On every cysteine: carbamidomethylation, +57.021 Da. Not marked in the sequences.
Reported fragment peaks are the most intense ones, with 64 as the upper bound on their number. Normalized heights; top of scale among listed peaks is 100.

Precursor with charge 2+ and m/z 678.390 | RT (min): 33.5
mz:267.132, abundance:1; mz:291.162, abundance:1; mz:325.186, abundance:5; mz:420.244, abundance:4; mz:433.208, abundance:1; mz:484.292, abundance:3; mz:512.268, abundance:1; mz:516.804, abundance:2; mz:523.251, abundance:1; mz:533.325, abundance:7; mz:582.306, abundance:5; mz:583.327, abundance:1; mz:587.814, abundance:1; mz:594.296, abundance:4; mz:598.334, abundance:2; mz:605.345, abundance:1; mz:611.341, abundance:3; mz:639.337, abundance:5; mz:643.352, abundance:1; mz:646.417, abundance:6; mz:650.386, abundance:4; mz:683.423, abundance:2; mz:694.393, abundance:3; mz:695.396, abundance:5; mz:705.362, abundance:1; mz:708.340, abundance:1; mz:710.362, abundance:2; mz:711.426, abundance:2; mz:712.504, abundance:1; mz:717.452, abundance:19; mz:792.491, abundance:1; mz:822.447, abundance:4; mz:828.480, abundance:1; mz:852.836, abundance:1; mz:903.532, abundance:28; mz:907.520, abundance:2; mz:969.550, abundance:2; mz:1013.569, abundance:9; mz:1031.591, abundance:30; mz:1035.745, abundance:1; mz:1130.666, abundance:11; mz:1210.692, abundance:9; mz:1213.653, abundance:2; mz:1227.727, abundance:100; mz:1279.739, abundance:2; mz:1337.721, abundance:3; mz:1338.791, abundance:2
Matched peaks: y4 420.244, y5 533.325, y6 646.417, y7 717.452, y8 903.532, y9 1031.591, y10 1130.666, y11 1227.727, b4 325.186, b6 639.337, b7 710.362, y9-18 1013.569, y11-17 1210.692, y11-18^2 605.345, internal WALL 484.292, internal PVQWA 582.306
Candidate: GAPVQWALLVSSK
Reliability: 99%
Next best: -
Molecular formula: C63H102N16O17
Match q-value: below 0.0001
Neutral mass: 1354.765 Da

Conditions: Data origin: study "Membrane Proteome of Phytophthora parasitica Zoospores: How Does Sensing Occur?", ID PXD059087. Organism: Phytophthora nicotianae. Flagella and cell bodies separated, membrane proteins enriched (Mem-PER kit), SDS-PAGE gel bands trypsin-digested, C18 desalted; nanoElute C18 Aurora column, timsTOF Pro, positive DDA-PASEF, PEAKS label-free quantification. The sample: material: zoospore flagella membrane fraction; time: zoospore stage; medium: V8 liquid medium, then 2% water agar for 7 days, zoospores released in water; extract: membrane-enriched (Mem-PER), SDS-PAGE gel band in-gel tryptic digest. For digestion, trypsin was used. Run on timsTOF Pro.